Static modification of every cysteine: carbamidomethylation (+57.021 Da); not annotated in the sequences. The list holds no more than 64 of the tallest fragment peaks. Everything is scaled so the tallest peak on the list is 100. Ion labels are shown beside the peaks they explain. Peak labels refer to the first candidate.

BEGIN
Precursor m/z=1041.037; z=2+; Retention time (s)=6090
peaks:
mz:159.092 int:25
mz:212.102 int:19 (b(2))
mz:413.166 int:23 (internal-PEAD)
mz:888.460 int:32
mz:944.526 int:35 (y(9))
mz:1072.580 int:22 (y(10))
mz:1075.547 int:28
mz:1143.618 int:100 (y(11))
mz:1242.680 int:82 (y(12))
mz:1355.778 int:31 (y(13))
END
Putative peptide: NPEADAQLVAQGIAEQLSAR
Match confidence: medium, 65%
Alternatives: NPEADAQLVAQGVAEQLTAR (very low, 20%)

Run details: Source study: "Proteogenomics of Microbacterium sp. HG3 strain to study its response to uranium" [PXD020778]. Sample source (organism): Microbacterium sp. The sample: strain: HG3. The proteins had been digested by trypsin. Acquisition instrument: Q Exactive HF.